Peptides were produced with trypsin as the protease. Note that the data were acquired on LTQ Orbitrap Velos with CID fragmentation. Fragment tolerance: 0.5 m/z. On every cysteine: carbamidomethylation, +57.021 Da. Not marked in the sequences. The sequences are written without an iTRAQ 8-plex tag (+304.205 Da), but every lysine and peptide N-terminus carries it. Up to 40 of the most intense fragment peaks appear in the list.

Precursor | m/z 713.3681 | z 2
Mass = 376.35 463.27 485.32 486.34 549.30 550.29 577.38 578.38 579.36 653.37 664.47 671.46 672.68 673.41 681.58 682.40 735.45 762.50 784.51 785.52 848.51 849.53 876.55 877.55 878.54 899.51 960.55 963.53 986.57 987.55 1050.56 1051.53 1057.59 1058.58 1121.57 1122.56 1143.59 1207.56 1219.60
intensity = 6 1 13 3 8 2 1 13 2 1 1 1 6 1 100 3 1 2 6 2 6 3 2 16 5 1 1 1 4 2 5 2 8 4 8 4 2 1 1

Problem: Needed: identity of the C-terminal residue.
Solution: Arginine [R].

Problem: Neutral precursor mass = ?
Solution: The calculation (m/z − 1.00728) × 2 returns 1424.722 Da.

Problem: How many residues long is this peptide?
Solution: 10 residues.

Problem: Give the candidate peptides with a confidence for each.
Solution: ASDLADM[+15.9949]INR
Certainty: almost certain, 99%

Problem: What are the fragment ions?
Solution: 549.30 y4 | 848.51 y7 | 1050.56 y9 | 376.35 b1 | 578.38 b3 | 762.50 b5 | 877.55 b6 | 579.36 b3+i | 878.54 b6+i | 1051.53 y9+i

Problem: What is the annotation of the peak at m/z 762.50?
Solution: m/z 762.50 is due to b5, that is, the first 5 residues (ASDLA), charge 1+.